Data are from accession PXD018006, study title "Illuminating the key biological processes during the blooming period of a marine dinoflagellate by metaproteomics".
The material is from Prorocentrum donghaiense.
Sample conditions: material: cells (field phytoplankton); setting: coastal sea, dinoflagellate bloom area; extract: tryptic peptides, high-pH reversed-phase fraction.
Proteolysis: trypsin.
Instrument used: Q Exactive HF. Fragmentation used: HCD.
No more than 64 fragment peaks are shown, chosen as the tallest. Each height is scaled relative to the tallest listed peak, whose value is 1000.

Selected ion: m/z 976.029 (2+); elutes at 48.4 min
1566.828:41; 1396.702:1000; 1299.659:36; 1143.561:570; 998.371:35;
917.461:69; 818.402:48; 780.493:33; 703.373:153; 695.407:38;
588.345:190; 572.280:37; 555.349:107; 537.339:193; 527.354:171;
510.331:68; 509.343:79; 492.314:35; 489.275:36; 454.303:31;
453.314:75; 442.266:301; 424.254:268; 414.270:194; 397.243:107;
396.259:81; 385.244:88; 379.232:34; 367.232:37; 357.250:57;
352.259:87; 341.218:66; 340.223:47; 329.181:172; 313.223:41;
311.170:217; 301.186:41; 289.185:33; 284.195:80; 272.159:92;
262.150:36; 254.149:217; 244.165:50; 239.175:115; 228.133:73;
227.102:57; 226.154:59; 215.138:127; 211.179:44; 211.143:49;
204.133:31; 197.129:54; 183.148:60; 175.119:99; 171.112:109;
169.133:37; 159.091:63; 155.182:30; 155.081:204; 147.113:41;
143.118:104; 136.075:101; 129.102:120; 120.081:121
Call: GILTGIPGVPEVDDVNISR (0.99)
Explained intensity: 70% | Bonds covered: 14 of 18 | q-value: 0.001 | Protein match: phosphoribosylaminoimidazolesuccinocarboxamide synthase (PCOR1329_LOCUS62623, A0ABN9W398) | Neutral mass: 1950.043 Da | Residues whose order the peaks leave open: G1-I2, G8-V9, P10-E11, N16-I17
Fragment assignments: a2 = 143.118 | internal-PG = 155.081 | internal-VP-CO = 169.133 | b2 = 171.112 | y1 = 175.119 | internal-IP-CO = 183.148 | internal-VP = 197.129 | internal-IP = 211.143 | internal-LT = 215.138 | internal-PE = 227.102 | internal-NI = 228.133 | internal-PGV = 254.149 | y2 = 262.150 | internal-LTG = 272.159 | b3 = 284.195 | a4 = 357.250 | b4-H2O = 367.232 | b4 = 385.244 | a5 = 414.270 | b5-H2O = 424.254 | b5 = 442.266 | y4 = 489.275 | a6 = 527.354 | b6-H2O = 537.339 | b6 = 555.349 | y10²⁺ = 572.280 | y5 = 588.345 | y6 = 703.373 | y7 = 818.402 | y8 = 917.461 | y10 = 1143.561 | y12 = 1299.659 | y13 = 1396.702